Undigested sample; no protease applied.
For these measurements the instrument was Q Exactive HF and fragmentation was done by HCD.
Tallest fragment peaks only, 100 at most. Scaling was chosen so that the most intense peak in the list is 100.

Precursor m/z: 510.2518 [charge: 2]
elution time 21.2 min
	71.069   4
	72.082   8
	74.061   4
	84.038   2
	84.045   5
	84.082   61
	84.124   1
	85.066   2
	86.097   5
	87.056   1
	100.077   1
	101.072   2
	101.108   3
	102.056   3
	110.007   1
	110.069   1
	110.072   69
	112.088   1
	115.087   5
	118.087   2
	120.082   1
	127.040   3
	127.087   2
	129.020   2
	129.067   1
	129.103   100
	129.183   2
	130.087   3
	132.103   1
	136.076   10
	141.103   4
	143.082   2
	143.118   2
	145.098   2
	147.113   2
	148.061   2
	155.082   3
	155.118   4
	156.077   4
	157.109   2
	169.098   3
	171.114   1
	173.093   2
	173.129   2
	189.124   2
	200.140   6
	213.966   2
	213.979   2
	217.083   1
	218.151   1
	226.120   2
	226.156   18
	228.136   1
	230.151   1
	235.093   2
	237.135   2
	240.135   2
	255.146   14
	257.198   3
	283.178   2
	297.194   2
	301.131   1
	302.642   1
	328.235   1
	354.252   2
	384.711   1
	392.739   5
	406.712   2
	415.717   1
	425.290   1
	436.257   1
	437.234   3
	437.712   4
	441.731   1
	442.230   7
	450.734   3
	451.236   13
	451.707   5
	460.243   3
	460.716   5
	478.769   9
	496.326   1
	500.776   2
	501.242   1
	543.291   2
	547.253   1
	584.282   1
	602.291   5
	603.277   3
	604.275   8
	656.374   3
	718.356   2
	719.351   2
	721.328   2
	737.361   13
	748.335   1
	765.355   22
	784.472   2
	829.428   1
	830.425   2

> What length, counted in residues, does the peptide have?
9 residues.

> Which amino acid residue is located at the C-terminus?
Valine, V.

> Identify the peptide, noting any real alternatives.
RETGGTYHV (confidence 90%)

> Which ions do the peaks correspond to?
72.082,imm(V)
74.061,imm(T)
84.045,imm(E-H2O)
100.077,y_1-H2O+
102.056,imm(E)
110.072,imm(H)
112.088,imm(R-NH3)
118.087,y_1+
136.076,imm(Y)
237.135,y_2-H2O+
255.146,y_2+
451.707,b_8++
501.242,b_5+
584.282,b_6-H2O+
602.291,b_6+
737.361,a_7+
748.335,b_7-NH3+
765.355,b_7+

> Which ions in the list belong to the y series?
y1 and y2.

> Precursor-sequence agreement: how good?
Compared with the calculated m/z (510.2489), the error amounts to +5.7 ppm.